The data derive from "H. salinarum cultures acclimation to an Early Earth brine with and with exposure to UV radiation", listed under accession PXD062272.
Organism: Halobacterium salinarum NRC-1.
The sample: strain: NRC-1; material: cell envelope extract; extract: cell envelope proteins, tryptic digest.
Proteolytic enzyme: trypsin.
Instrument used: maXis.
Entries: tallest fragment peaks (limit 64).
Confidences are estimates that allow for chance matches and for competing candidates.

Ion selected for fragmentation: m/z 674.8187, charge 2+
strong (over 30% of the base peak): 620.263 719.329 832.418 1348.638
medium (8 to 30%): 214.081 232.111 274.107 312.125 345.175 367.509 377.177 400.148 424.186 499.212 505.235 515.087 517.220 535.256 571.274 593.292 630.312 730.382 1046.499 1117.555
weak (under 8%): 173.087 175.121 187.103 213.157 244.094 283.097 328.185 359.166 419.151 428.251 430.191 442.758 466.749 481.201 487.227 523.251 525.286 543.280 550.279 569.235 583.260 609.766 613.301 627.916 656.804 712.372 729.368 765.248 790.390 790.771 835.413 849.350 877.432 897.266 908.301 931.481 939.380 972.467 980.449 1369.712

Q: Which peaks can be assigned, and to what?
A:
175.121  y1 +R
377.177  y3 +SD
505.235  y4 +Q
620.263  y5 +D
719.329  y6 +V
832.418  y7 +L
931.481  y8 +V
1046.499  y9 +D
1117.555  y10 +A
517.220  b6
630.312  b7 +L
729.368  b8 +V
972.467  b10 +DQ
359.166  y3-H2O
487.227  y4-H2O
550.279  y10-H2O 2+
214.081  b3-H2O
400.148  b5-H2O
499.212  b6-H2O
1348.638  p
213.157  VL internal
244.094  DQ internal
328.185  DVL internal
430.191  VDQS internal

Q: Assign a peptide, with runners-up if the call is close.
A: GSSADVLVDQSDR
Chance of being right: 99%

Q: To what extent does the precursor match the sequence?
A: The calculated value is m/z 674.8206, and the resulting error is -2.8 ppm.

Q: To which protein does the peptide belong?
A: Flagellin B1 (flaB1, P61116), residues 131 to 143.